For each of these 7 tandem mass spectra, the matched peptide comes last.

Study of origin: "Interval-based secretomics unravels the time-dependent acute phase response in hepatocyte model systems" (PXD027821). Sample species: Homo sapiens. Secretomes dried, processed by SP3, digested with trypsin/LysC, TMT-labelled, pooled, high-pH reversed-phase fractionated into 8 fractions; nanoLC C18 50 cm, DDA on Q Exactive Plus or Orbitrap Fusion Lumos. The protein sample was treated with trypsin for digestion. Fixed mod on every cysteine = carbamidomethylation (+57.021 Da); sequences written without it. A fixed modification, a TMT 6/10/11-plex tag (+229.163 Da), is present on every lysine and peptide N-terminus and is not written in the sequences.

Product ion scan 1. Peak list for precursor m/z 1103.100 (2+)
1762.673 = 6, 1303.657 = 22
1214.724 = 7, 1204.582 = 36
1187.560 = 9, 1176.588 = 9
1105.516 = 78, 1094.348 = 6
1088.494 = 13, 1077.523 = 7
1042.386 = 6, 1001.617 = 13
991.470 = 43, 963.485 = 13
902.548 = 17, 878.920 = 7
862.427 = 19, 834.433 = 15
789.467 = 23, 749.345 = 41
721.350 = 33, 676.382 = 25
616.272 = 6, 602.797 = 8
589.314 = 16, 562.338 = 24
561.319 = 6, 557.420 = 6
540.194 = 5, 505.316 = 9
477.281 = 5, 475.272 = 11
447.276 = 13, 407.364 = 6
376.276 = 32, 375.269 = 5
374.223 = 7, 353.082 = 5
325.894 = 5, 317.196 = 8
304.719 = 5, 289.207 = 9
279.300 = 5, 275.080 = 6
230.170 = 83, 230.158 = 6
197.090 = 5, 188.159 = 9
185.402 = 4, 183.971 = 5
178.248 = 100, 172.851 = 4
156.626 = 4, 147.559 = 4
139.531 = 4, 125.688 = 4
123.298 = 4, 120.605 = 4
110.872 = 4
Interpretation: SGTNCLENVVILNGEK (very strong, 99%)
Labelled peaks: y1 376.276 | y2 505.316 | y3 562.338 | y4 676.382 | y5 789.467 | y6 902.548 | y7 1001.617 | y9 1214.724 | b2 374.223 | b3 475.272 | b4 589.314 | b5 749.345 | b6 862.427 | b7 991.470 | b8 1105.516 | b9 1204.582 | b10 1303.657 | b8-NH3 1088.494 | b9-NH3 1187.560 | a1 289.207 | a3 447.276 | a4 561.319 | a5 721.350 | a6 834.433 | a8 1077.523 | a9 1176.588 | internal NC 275.080 | tag ion 230.170

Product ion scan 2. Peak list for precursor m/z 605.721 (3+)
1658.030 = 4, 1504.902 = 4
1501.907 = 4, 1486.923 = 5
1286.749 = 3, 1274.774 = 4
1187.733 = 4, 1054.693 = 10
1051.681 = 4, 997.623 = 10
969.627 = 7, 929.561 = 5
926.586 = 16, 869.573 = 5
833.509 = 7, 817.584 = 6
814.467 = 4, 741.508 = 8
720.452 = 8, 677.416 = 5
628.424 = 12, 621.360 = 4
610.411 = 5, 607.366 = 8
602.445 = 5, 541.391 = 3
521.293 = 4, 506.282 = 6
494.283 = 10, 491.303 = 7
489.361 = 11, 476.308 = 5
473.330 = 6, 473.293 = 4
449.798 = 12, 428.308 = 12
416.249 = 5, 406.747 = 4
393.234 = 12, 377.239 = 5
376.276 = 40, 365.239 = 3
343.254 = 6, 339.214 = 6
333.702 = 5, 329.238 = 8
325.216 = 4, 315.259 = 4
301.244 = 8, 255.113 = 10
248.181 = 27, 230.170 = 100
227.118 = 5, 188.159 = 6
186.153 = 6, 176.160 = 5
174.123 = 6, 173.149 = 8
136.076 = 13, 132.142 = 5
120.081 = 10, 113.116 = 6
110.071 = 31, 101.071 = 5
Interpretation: VVISLQLTAEKR (strong, 90%)
Labelled peaks: y5 833.509 | y8 1187.733 | y9 1274.774 | y11 1486.923 | b1 329.238 | b2 428.308 | b3 541.391 | b4 628.424 | b5 741.508 | b6 869.573 | y6-NH3 929.561 | b4-H2O 610.411 | a1 301.244 | imm Q 101.071 | tag ion 230.170

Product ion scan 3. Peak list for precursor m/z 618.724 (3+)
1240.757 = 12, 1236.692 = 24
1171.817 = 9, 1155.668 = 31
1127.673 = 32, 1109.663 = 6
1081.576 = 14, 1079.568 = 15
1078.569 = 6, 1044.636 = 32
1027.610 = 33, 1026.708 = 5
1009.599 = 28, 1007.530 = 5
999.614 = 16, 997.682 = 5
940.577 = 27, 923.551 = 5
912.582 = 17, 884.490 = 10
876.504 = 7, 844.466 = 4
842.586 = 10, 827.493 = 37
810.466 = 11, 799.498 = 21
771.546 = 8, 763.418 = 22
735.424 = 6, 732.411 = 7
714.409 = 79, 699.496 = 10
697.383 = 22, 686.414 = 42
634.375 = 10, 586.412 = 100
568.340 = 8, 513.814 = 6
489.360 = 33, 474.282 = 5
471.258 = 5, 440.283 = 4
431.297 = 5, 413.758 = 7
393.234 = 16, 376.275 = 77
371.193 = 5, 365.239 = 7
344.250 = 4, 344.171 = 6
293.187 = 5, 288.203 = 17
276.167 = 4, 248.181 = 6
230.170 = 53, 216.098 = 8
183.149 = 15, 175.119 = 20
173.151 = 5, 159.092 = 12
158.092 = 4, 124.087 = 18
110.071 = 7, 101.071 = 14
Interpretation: RAQEILSQLPIK (very strong, 99%)
Labelled peaks: y1 376.275 | y2 489.360 | y3 586.412 | y4 699.496 | b3 2+ 293.187 | b4 714.409 | b5 827.493 | b6 940.577 | b7 1027.610 | b8 1155.668 | b2-NH3 440.283 | b3-NH3 568.340 | b4-NH3 697.383 | b5-NH3 810.466 | b6-NH3 923.551 | b7-H2O 1009.599 | a4 686.414 | a5 799.498 | a6 912.582 | a7 999.614 | a8 1127.673 | internal SQ 216.098 | internal QEI 371.193 | imm Q 101.071 | tag ion 230.170

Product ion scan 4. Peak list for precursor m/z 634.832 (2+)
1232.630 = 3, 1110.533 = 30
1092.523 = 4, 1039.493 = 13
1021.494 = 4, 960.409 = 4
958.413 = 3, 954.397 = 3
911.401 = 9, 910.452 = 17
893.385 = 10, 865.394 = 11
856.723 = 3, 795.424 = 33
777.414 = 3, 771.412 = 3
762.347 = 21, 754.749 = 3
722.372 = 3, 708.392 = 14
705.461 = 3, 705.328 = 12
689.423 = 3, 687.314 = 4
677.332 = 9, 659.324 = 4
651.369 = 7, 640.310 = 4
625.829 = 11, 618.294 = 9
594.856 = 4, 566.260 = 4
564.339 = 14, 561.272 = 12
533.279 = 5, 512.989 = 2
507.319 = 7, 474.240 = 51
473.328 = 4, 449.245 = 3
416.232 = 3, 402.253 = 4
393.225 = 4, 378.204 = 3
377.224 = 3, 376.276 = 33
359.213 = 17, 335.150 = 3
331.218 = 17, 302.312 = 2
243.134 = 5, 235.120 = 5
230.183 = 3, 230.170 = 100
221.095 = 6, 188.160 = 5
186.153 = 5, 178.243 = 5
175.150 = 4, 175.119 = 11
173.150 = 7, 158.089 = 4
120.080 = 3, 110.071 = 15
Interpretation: EDSGSGMK (very strong, 99%)
Labelled peaks: y1 376.276 | y2 507.319 | y3 564.339 | y4 651.369 | y5 708.392 | y6 795.424 | y7 910.452 | b1 359.213 | b2 474.240 | b3 561.272 | b4 618.294 | b5 705.328 | b6 762.347 | b7 893.385 | y6-H2O 777.414 | b5-H2O 687.314 | a1 331.218 | a3 533.279 | a5 677.332 | a7 865.394 | parent-H2O 2+ 625.829 | tag ion 230.170

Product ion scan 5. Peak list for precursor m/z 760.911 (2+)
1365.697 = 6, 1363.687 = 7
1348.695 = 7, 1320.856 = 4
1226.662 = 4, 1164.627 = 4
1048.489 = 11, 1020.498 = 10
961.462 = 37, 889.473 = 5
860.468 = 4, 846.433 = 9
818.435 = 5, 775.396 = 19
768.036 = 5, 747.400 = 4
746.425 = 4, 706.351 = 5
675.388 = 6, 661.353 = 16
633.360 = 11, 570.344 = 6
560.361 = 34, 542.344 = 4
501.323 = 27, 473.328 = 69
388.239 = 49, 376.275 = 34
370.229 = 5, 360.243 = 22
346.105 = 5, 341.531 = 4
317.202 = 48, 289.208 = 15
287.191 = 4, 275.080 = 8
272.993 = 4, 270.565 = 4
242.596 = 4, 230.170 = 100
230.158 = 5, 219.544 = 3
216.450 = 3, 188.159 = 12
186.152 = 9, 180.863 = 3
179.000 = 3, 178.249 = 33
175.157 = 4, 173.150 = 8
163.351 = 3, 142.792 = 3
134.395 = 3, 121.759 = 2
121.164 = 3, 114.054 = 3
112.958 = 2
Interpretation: SALCNADSPK (very strong, 99%)
Labelled peaks: y1 376.275 | y2 473.328 | y3 560.361 | y4 675.388 | y5 746.425 | y6 860.468 | y7 1020.498 | b1 317.202 | b2 388.239 | b3 501.323 | b4 661.353 | b5 775.396 | b6 846.433 | b7 961.462 | b8 1048.489 | y3-H2O 542.344 | b2-H2O 370.229 | a1 289.208 | a2 360.243 | a4 633.360 | a5 747.400 | a6 818.435 | internal CN 275.080 | tag ion 230.170

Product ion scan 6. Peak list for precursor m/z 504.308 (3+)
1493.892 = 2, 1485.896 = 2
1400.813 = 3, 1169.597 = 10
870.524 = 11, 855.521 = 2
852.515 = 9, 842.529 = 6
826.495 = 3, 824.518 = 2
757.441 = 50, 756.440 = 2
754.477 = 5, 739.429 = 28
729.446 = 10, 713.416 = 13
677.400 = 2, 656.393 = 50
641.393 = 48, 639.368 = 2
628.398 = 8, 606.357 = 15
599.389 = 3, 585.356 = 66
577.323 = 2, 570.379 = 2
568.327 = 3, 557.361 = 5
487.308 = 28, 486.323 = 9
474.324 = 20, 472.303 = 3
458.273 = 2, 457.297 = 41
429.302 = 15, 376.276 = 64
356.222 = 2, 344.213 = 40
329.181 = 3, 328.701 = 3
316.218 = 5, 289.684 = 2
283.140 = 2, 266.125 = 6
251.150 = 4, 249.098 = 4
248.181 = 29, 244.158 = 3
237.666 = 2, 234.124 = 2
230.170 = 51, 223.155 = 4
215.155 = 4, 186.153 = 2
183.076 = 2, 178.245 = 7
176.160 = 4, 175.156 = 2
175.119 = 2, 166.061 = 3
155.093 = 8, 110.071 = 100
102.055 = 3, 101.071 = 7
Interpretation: NIQATLHQK (very strong, 99%)
Labelled peaks: y1 376.276 | y3 641.393 | y4 754.477 | y5 855.521 | b1 344.213 | b2 457.297 | b3 585.356 | b4 656.393 | b5 757.441 | b6 870.524 | b8 2+ 568.327 | y2-H2O 486.323 | y2-NH3 487.308 | y2-NH3 2+ 244.158 | b4-NH3 639.368 | b5-H2O 739.429 | b6-H2O 852.515 | a1 316.218 | a2 429.302 | a3 557.361 | a4 628.398 | a5 729.446 | a6 842.529 | internal LH-CO 223.155 | internal LH 251.150 | internal HQ 266.125 | imm Q 101.071 | imm H 110.071 | tag ion 230.170

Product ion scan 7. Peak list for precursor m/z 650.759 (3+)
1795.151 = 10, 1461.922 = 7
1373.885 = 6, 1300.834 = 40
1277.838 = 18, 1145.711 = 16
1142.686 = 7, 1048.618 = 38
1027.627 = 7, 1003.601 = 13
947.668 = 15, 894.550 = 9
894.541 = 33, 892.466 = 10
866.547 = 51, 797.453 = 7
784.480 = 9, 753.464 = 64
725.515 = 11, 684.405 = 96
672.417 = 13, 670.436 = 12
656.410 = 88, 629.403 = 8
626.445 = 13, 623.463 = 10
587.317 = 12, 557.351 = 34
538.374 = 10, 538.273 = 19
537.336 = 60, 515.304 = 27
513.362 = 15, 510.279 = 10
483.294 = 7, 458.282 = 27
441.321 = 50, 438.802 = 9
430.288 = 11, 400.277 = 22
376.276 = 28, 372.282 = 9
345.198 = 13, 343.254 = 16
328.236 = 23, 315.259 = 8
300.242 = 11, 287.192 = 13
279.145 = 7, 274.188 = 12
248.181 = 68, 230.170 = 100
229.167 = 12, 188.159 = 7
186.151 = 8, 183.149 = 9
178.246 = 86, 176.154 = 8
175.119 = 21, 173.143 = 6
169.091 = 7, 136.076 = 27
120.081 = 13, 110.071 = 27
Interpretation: GIILVYDITKK (strong, 90%)
Labelled peaks: y1 376.276 | y4 947.668 | b1 287.192 | b2 400.277 | b3 513.362 | b4 626.445 | b5 725.515 | b7 1003.601 | a2 372.282 | imm Y 136.076 | tag ion 230.170